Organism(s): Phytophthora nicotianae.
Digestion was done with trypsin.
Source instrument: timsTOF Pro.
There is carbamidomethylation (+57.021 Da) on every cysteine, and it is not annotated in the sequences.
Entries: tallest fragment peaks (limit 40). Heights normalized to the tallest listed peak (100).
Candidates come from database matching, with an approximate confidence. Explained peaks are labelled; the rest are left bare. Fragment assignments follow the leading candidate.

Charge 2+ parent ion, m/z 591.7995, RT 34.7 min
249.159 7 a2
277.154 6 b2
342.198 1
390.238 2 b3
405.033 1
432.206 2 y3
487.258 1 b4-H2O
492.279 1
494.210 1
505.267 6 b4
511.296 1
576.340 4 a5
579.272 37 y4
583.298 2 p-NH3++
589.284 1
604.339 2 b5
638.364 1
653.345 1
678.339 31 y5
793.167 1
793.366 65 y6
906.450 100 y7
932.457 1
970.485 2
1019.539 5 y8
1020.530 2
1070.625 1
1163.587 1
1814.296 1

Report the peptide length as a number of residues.
It contains 9 residues.

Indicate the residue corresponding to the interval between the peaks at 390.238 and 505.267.
Observed 115.029, residue mass 115.027, matched to aspartate (D).

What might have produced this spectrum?
  YLLDVFCPR, 99%

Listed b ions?
b2, b3, b4 and b5.

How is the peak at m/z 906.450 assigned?
mz=906.450; ion=y7; description=the last 7 residues (LDVFCPR), charge 1+

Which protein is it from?
EF-hand domain-containing protein (AM587_10015771, A0A0W8DWC5), residues 174 to 182; it is shared, with other genes numbering 1.